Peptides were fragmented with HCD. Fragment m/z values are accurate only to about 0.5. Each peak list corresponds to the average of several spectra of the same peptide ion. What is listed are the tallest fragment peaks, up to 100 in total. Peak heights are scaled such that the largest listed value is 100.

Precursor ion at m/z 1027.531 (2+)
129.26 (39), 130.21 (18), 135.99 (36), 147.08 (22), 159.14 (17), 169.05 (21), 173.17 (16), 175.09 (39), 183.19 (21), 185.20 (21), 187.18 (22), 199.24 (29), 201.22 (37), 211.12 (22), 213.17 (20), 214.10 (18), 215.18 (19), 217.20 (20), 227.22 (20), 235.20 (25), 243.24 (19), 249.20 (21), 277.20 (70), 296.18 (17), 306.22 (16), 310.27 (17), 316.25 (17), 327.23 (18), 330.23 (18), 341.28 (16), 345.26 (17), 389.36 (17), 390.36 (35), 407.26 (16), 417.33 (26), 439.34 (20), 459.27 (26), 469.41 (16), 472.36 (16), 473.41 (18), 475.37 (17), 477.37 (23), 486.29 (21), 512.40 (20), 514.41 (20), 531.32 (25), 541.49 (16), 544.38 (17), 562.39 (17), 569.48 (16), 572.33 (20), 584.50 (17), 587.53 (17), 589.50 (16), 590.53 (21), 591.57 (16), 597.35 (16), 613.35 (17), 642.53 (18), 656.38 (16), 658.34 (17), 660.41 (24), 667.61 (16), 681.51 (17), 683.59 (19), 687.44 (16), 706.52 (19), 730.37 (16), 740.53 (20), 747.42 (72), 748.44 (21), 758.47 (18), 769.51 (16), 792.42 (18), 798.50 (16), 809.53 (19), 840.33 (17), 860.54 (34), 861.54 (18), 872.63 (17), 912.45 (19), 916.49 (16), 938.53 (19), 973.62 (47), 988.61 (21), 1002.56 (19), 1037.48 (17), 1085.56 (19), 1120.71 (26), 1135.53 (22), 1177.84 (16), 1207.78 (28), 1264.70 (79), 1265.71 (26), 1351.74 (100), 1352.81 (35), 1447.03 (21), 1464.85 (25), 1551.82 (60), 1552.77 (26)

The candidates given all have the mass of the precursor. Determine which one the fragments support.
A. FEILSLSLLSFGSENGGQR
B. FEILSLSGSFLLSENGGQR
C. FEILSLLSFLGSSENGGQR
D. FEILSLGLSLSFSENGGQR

FEILSLSGSFLLSENGGQR, candidate B.

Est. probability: 99%
Interpreted peaks: 1351.74 y13 | 1264.70 y12 | 747.42 y7 | 277.20 b2 | 1551.82 y15 | 973.62 y9 | 175.09 y1 | 390.36 b3 | 1352.81 y13 M+1 | 860.54 y8 | 1207.78 y11 | 1265.71 y12 M+1 | 417.33 y4 | 1120.71 y10 | 1552.77 y15 M+1 | 531.32 y5 | 1464.85 y14 | 660.41 y6 | 249.20 a2 | 590.53 b5 | 748.44 y7 M+1 | 572.33 b5-H2O | 861.54 y8 M+1 | 562.39 a5 | 475.37 a4 | 730.37 y7-NH3 | 916.49 b9-H2O